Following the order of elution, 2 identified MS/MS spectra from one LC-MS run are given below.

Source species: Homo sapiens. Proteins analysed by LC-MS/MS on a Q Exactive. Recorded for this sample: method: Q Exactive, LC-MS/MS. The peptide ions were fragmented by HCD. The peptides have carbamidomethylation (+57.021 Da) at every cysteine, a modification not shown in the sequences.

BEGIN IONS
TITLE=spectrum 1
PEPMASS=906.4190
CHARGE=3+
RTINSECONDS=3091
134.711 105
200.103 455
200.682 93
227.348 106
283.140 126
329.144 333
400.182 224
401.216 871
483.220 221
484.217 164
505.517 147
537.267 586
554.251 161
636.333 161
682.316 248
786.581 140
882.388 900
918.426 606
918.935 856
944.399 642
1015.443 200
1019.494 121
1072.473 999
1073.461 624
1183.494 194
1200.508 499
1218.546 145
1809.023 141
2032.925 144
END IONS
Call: AQEAPGQAEPPAAAEVQGAGNENEPRE
Est. probability: 0.90
Also possible: none
Modifications: none
Formula: C111H173N35O45
Mass error: +1.0 ppm
Organism: Homo sapiens
Identified fragments: 200.103 -> b2 | 283.140 -> int(PGQ) | 329.144 -> b3 | 400.182 -> b4 | 401.216 -> y3 | 483.220 -> int(PGQAE) | 537.267 -> int(PPAAAE) | 554.251 -> b6 | 682.316 -> b7 | 882.388 -> b9 | 918.426 -> y18++ | 918.935 -> y18++ M+1 | 944.399 -> y8 | 1015.443 -> y9 | 1072.473 -> y10 | 1183.494 -> y11-NH3 | 1200.508 -> y11

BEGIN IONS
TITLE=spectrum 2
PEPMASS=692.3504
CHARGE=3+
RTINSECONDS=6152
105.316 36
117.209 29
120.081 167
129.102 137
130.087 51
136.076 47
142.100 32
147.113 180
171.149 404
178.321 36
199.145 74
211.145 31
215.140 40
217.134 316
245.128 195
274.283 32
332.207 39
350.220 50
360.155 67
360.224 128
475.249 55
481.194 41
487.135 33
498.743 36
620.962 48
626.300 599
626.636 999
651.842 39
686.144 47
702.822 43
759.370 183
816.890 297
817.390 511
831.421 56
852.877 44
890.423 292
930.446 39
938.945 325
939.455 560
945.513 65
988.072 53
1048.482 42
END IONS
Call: VVPFDSEEEVIERAN(deam)NVK
Est. probability: 0.85
Also possible: none of these (confidence 0.15)
Modifications: deamidation on N15
Formula: C90H143N23O33
Mass error: +3.6 ppm
Organism: Homo sapiens
Identified fragments: 120.081 -> imm. F | 129.102 -> y1-H2O | 130.087 -> y1-NH3 | 147.113 -> y1 | 171.149 -> a2 | 199.145 -> b2 | 360.155 -> int(PFD) | 360.224 -> y3 | 475.249 -> y4 | 626.300 -> y16+++ | 626.636 -> y16+++ M+1 | 759.370 -> y13++ | 816.890 -> y14++ | 817.390 -> y14++ M+1 | 831.421 -> y7 | 890.423 -> y15++ | 930.446 -> y16-NH3++ | 938.945 -> y16++